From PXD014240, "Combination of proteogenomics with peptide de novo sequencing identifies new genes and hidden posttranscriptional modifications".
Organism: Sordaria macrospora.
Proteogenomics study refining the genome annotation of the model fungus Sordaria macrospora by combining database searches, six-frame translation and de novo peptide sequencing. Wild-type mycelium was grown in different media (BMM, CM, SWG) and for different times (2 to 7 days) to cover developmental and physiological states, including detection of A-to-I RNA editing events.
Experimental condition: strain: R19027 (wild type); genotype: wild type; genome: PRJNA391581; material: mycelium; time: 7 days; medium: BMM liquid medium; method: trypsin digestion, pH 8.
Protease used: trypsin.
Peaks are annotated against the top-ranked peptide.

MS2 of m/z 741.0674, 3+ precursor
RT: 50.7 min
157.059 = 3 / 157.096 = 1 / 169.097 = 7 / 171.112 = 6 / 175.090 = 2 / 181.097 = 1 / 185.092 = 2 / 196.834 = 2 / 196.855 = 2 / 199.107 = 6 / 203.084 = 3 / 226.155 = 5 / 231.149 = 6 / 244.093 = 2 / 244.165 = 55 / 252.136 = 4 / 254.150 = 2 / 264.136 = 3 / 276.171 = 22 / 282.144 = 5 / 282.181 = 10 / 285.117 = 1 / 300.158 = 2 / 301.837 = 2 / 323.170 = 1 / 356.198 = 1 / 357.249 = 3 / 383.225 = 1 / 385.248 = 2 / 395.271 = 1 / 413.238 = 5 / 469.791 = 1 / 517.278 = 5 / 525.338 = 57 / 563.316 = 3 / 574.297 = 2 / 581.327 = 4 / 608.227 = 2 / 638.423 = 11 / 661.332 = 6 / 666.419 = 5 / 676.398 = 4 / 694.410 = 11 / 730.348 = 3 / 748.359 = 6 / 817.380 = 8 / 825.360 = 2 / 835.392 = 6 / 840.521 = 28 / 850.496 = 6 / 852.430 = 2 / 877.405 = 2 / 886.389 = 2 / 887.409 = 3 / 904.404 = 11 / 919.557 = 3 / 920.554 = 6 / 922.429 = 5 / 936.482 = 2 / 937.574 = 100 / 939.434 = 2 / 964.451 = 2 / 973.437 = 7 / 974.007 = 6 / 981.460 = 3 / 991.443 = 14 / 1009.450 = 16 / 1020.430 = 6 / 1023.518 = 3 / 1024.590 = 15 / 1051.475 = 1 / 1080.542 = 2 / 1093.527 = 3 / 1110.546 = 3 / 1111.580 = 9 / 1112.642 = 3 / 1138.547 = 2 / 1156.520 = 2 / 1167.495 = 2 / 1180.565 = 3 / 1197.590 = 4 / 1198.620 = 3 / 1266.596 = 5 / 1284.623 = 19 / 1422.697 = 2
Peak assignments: y(9) = 937.574, y(5) = 525.338, y(2) = 244.165, y(8) = 840.521, b(2) = 276.171, b(14) = 1284.623, y(10) = 1024.590, y(6) = 638.423, int LPA = 282.181, int PA = 169.097, int PT-CO = 171.112, int PT = 199.107, y(9)-NH3 = 920.554, int PTT-H2O = 282.144, b(14)-H2O = 1266.596, int PTTL = 413.238, y(2)-H2O = 226.155, int PPGPPA = 517.278, int PPG = 252.136, int PTTLPA = 581.327, b(13) = 1197.590, b(13)-NH3 = 1180.565, y(3) = 357.249, b(11) = 1023.518, y(9)-H2O = 919.557, b(12) = 1110.546, b(12)-NH3 = 1093.527, int PTT = 300.158, int SP = 185.092, b(10) = 936.482, int SP-CO = 157.096, int GPPA = 323.170, int PT-H2O = 181.097, int TLPA = 383.225, b(3)-NH3 = 356.198
Rank 1: FKPPGPPAGSSSSSPTTLPALPK
Certainty: secure
Modified residues: none
Formula: C101H161N25O31
Theoretical neutral mass: 2220.1790 Da
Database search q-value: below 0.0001
Protein match: Serine/threonine-protein phosphatase 2A activator (SMACR_03446, A0A8S8ZVF7)
Protein positions: 7-29
Protein's organism: Sordaria macrospora
Observed mass: 2220.180 Da